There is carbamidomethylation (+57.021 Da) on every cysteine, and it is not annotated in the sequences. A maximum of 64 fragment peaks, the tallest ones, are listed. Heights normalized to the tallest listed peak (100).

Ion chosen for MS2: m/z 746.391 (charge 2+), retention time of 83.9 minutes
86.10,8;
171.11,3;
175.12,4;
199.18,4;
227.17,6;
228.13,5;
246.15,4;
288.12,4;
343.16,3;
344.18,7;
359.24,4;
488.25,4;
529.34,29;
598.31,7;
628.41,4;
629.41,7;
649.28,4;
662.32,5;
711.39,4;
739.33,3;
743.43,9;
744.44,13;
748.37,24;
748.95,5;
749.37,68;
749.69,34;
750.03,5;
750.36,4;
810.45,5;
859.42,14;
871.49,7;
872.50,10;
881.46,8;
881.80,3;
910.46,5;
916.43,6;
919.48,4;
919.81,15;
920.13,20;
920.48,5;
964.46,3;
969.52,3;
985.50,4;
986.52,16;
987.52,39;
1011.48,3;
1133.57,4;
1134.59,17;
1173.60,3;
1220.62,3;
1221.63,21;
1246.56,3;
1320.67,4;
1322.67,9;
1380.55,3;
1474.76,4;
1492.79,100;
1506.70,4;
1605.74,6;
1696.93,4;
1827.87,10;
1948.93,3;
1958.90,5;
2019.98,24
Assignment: GLTSFDQDVGLLAR - 0.90
PTMs: none | Calculated mass: 1490.7729 Da | Bond coverage: 10 of 13 | Order taken from the database: G1-L2, S4-F5, G10-L11
Matched peaks: 86.10 (Imm-L/I); 171.11 (b2); 175.12 (y1); 246.15 (y2); 359.24 (y3); 488.25 (b5-H2O); 529.34 (y5); 628.41 (y6); 743.43 (y7); 871.49 (y8); 969.52 (y9-NH3); 986.52 (y9); 1133.57 (b11); 1220.62 (y11)

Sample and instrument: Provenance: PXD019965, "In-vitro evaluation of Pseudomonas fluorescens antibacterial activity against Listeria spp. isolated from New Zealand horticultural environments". The material is from Pseudomonas fluorescens. The sample: material: cells; medium: BHI broth; time: 24 h growth; extract: whole-cell lysate, tryptic digest. Proteins were subjected to digestion with trypsin. For these measurements the instrument was TripleTOF 6600.